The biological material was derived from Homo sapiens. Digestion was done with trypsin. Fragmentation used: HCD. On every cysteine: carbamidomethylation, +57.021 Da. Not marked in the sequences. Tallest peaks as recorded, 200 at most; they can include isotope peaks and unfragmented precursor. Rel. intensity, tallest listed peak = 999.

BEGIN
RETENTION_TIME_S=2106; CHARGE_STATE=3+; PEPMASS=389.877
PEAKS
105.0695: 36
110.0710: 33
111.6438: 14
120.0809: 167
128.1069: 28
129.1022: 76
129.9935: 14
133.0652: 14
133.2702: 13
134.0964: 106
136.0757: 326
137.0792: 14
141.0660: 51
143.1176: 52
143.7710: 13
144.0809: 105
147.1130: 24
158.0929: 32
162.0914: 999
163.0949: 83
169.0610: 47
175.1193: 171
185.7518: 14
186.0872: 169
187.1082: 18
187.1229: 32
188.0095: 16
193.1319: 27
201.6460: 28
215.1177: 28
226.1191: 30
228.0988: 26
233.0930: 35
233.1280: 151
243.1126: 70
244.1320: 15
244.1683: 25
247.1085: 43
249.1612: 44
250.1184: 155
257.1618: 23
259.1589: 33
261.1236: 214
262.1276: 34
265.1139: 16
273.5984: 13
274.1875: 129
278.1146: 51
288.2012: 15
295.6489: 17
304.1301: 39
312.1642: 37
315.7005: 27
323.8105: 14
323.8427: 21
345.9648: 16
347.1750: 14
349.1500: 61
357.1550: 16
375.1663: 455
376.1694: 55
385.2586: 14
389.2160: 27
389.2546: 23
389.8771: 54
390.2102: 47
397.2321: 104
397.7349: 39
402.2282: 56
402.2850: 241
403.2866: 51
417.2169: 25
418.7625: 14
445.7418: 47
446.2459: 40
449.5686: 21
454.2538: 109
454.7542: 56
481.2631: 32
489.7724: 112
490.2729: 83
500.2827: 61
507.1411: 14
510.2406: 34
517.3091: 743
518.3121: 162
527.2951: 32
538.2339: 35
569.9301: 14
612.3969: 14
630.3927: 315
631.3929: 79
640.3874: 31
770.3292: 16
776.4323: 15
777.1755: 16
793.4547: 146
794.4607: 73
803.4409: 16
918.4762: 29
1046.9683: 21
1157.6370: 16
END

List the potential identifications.
[Acetyl]-FANYIDKVR
Assignment confidence: 99%

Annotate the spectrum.
a1 at 162.0914, y4 at 517.3091, b3 at 375.1663, immonium Y at 136.0757, y5 at 630.3927, y3 at 402.2850, b2 at 261.1236, y1 at 175.1193, int AN at 186.0872, immonium F at 120.0809, y4 isotope at 518.3121, int NY-CO at 250.1184, a2 at 233.1280, y6 at 793.4547, y2 at 274.1875, y8(2+) at 489.7724, y7(2+) at 454.2538, y6(2+) at 397.2321, a1 isotope at 163.0949, y8(2+) isotope at 490.2729, y5 isotope at 631.3929, y6 isotope at 794.4607, b2-H2O at 243.1126, y4-NH3 at 500.2827, int ANY at 349.1500, y7(2+) isotope at 454.7542, b3 isotope at 376.1694, precursor(3+) at 389.8771, int NY at 278.1146, y3 isotope at 403.2866, y7-NH3(2+) at 445.7418, precursor(3+) isotope at 390.2102, y7-NH3(2+) isotope at 446.2459, y6(2+) isotope at 397.7349, b4 at 538.2339, b2 isotope at 262.1276, y4(2+) at 259.1589, y1-NH3 at 158.0929, y8-NH3(2+) at 481.2631, y3(2+) at 201.6460, y5(2+) at 315.7005, y3-NH3(2+) at 193.1319, y2-NH3 at 257.1618, b3-H2O at 357.1550, y6-NH3 at 776.4323, immonium Y isotope at 137.0792, a3 at 347.1750, y3-NH3 at 385.2586

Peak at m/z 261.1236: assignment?
mz=261.1236; ion=b2; description=the first 2 residues (FA), charge 1+